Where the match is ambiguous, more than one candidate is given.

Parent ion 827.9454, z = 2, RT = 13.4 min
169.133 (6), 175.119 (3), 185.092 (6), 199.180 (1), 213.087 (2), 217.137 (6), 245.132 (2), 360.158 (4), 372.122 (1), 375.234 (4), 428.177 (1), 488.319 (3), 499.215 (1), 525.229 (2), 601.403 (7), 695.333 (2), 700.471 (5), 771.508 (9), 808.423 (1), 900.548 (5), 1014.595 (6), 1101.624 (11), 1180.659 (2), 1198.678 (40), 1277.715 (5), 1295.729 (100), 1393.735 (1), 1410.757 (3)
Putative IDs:
1. LMDPPSNEAVLLSIR (prob. 99%)
Modified residues: none; Molecular formula: C72H123N19O23S; Intensity explained: 95%; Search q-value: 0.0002; Observed mass: 1653.876 Da
Ion assignments:
175.119	y1
185.092	int PS
213.087	int DP
217.137	a2
245.132	b2
360.158	b3
375.234	y3
428.177	int PSNE
488.319	y4
499.215	int PSNEA
525.229	int PPSNE
601.403	y5
700.471	y6
771.508	y7
900.548	y8
1014.595	y9
1101.624	y10
1180.659	y11-H2O
1198.678	y11
1277.715	y12-H2O
1295.729	y12
1393.735	y13-NH3
1410.757	y13

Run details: The digest was prepared with trypsin. What were the spectra measured on? Orbitrap Fusion Lumos.